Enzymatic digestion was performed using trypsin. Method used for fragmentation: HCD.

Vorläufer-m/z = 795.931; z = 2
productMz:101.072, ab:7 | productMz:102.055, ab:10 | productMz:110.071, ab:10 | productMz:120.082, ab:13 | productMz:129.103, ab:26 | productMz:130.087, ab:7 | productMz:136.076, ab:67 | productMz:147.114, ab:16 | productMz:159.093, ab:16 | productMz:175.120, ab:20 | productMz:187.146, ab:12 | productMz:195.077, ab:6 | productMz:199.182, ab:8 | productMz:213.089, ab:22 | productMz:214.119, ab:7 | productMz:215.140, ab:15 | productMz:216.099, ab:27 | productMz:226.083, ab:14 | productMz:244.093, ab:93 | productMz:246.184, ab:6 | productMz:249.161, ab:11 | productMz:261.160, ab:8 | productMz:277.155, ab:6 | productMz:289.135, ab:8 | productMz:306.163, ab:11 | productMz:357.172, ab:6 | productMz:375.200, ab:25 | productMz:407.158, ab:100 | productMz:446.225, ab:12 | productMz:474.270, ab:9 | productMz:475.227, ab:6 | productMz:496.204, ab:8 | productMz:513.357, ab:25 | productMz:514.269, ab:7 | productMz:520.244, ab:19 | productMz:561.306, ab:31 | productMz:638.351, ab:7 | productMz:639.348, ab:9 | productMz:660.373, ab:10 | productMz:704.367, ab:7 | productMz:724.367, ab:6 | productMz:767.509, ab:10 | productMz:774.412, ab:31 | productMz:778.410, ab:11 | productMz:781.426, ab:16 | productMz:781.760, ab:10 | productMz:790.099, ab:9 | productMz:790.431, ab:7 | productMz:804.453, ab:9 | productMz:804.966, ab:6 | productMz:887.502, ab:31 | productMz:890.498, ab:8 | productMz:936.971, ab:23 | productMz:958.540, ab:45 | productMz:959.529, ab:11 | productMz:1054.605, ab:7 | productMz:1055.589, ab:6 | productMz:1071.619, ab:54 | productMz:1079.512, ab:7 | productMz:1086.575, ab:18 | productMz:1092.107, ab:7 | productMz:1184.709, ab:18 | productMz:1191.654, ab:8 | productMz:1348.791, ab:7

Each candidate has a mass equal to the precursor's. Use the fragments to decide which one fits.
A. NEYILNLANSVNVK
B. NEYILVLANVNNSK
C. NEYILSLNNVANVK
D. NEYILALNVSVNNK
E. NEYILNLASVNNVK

Chosen: D (NEYILALNVSVNNK).

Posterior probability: 99%
Fragment ions:
147.114 y1 +K
261.160 y2 +N
375.200 y3 +N
474.270 y4 +V
561.306 y5 +S
660.373 y6 +V
774.412 y7 +N
887.502 y8 +L
958.540 y9 +A
1071.619 y10 +L
1184.709 y11 +I
244.093 b2 +NE
407.158 b3 +Y
520.244 b4 +I
704.367 b6 +LA
129.103 y1-H2O
130.087 y1-NH3
1054.605 y10-NH3
226.083 b2-H2O
216.099 a2
214.119 internal NV
249.161 internal YI-CO
277.155 internal YI
102.055 immonium E
136.076 immonium Y